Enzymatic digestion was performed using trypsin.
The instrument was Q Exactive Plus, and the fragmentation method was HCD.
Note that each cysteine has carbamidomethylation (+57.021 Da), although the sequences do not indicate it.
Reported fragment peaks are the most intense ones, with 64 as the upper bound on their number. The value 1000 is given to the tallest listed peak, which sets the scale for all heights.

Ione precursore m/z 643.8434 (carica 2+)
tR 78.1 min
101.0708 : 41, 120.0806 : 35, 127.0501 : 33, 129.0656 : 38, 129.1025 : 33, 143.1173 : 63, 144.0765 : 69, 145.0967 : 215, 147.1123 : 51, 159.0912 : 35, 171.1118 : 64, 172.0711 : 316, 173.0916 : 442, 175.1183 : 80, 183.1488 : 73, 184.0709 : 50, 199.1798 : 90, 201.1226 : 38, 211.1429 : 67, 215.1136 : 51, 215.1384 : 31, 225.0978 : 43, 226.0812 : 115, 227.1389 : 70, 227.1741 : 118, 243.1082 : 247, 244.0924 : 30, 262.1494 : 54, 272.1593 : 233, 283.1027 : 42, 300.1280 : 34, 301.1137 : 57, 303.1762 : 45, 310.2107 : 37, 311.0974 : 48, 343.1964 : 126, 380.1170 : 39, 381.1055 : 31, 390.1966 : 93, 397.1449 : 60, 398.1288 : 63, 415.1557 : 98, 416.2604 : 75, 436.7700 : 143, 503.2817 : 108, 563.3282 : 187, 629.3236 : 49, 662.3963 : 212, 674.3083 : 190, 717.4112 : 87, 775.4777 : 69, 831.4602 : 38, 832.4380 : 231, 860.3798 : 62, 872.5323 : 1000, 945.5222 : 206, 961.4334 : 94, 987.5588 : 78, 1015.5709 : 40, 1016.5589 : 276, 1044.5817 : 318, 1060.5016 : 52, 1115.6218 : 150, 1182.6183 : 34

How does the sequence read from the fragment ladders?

With m/z 643.8434 and charge 2+, the precursor has a neutral mass of 1285.672 Da.

y series, C-terminal residue first, counted from water plus a proton (19.018):
y1 175.1183: +156.1005 = R
y2 303.1762: +128.0579 = Q
y3 416.2604: +113.0842 = L/I
y4 563.3282: +147.0678 = F
y5 662.3963: +99.0681 = V
y6 775.4777: +113.0814 = L/I
y7 872.5323: +97.0546 = P
y8 987.5588: +115.0265 = D
y9 1044.5817: +57.0229 = G
y10 1115.6218: +71.0401 = A
From the final y ion to the whole peptide (MH+): 171.06 = a gap (could be G + N, in either order)

Beginning at a proton (1.007), read the b ions from the N-terminus:
b2 172.0711: +171.0638 = a gap (could be G + N, in either order)
b3 243.1082: +71.0371 = A
b4 300.1280: +57.0198 = G
b5 415.1557: +115.0277 = D

What the steps support is [171.0638 Da]AGDPLVFLQR; they leave the rest open. Any L could be I.

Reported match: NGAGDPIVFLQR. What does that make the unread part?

171.0638 Da is NG, whose residues add up to 171.064.
Its calculated mass is 1285.678 Da, and the precursor gives 1285.672.

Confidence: 99%
Matched peaks:
872.53	y7
1044.58	y9
172.07	b2
243.11	b3
662.40	y5
563.33	y4
1115.62	y10
436.77	y7++
226.08	b3-NH3
415.16	b5
175.12	y1
987.56	y8
416.26	y3
183.15	int PI-CO
144.08	a2
775.48	y6
211.14	int PI
398.13	b5-NH3
397.14	b5-H2O
301.11	int GAGD
215.11	a3
303.18	y2
225.10	b3-H2O
283.10	b4-NH3
101.07	imm Q
129.07	int GA
310.21	int PIV
120.08	imm F
300.13	b4
244.09	int AGD